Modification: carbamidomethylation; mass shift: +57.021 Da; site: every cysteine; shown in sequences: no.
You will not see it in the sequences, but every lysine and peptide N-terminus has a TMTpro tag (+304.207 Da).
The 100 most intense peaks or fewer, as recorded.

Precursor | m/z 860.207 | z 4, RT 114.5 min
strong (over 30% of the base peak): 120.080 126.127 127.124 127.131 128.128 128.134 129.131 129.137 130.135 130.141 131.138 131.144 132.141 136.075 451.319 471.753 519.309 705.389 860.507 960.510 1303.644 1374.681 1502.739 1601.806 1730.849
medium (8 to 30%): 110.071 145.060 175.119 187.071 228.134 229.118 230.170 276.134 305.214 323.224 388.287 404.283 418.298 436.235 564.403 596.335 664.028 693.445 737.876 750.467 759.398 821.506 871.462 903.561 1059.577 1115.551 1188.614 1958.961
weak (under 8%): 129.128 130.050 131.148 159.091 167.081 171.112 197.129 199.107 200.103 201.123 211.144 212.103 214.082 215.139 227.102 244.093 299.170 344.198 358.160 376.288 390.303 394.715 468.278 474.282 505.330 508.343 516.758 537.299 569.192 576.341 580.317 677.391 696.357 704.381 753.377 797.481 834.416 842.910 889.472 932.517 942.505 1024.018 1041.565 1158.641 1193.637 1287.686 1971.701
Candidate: RDPDTAIDDAQVELDAQALFQAGELK (99%)
Formula: C137[13C]14H243N35[15N]4O51
Calculated mass: 3436.7971 Da
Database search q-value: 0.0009
Species: Mus musculus
Order not fixed by the main ion series: R1-D2, P3-D4, L14-D15, A16-Q21
Annotated peaks: 1502.739 b(11), 129.131 reporter, 130.141 reporter, 451.319 y(1), 128.134 reporter, 1730.849 b(13), 128.128 reporter, 132.141 reporter, 126.127 reporter, 131.138 reporter, 129.137 reporter, 130.135 reporter, 127.131 reporter, 131.144 reporter, 127.124 reporter, 1601.806 b(12), 960.510 b(6), 1303.644 b(9), 1374.681 b(10), 120.080 imm F, 471.753 b(6)-H2O^2, 1958.961 b(15), 564.403 y(2), 1059.577 y(17)-NH3^2, 750.467 y(4), 305.214 tag ion, 1188.614 b(8), 821.506 y(5), 436.235 b(5)-H2O^2, 229.118 internal ID, 276.134 internal FQ, 871.462 b(5)-H2O, 693.445 y(3), 187.071 internal DA, 228.134 internal QV, 889.472 b(5), 537.299 b(7)^2, 200.103 internal AQ, 131.148 reporter, 394.715 b(4)^2, 576.341 b(2), 201.123 internal ID-CO, 358.160 internal ELD, 932.517 a(6), 299.170 internal AQV, 129.128 reporter

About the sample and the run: Material from Mus musculus was analysed. Sample details: material: chondrocytes; extract: total protein (unenriched); fraction: 06. Proteolytic enzyme: trypsin. Data were collected on Orbitrap Fusion Lumos.